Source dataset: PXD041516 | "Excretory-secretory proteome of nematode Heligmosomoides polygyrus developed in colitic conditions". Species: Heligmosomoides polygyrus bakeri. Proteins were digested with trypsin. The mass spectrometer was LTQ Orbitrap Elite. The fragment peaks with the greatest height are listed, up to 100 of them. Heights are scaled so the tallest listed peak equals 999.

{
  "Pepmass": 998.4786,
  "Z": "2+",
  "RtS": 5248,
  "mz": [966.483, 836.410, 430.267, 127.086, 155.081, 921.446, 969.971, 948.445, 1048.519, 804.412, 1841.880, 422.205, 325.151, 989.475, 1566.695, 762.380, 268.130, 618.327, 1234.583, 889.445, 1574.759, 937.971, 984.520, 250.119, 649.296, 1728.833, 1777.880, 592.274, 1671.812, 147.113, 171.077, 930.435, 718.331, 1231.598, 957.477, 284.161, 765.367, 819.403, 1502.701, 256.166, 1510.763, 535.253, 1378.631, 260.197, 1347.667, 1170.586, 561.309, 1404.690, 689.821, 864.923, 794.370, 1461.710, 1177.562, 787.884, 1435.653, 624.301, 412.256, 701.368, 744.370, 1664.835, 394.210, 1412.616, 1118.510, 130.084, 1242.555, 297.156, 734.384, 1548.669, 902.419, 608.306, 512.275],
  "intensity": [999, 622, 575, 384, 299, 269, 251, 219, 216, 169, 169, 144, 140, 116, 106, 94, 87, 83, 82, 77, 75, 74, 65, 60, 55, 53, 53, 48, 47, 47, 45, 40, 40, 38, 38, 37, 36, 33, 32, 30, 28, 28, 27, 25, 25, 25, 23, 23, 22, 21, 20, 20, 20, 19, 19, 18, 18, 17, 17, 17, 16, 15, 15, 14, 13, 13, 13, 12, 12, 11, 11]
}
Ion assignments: 127.086 is a2; 130.084 is y1-NH3; 147.113 is y1; 155.081 is b2; 171.077 is int(P(ox)G); 250.119 is b3-H2O; 260.197 is y2; 268.130 is b3; 284.161 is int(P(ox)GL); 297.156 is a4; 325.151 is b4; 394.210 is a5; 412.256 is y4-H2O; 422.205 is b5; 430.267 is y4; 535.253 is b6; 561.309 is y5; 592.274 is b7; 618.327 is y6; 649.296 is b8; 701.368 is y7-CH4SO; 734.384 is a9; 744.370 is b9-H2O; 762.380 is b9; 765.367 is y7; 787.884 is y16 2+; 804.412 is y17-CH4SO 2+; 819.403 is b10; 836.410 is y17 2+; 864.923 is y18 2+; 889.445 is y19-CH4SO 2+; 921.446 is y19 2+; 930.435 is b11-H2O; 937.971 is y20-CH4SO 2+; 948.445 is b11; 966.483 is precursor-CH4SO 2+; 969.971 is y20 2+; 984.520 is y10-CH4SO; 989.475 is precursor-H2O 2+; 1048.519 is y10; 1118.510 is b13; 1170.586 is y12-CH4SO; 1177.562 is y11; 1231.598 is b14; 1234.583 is y12; 1347.667 is y13; 1378.631 is b15; 1404.690 is y14; 1435.653 is b16; 1461.710 is y15; 1502.701 is b17-CH4SO; 1510.763 is y16-CH4SO; 1566.695 is b17; 1574.759 is y16; 1664.835 is y18-CH4SO; 1671.812 is y17; 1728.833 is y18; 1777.880 is y19-CH4SO; 1841.880 is y19
Best hit: GPP(ox)GPP(ox)GGLGEP(ox)GLM(ox)GMP(ox)GLK
Match probability: 75%
Measured neutral mass: 1994.943 Da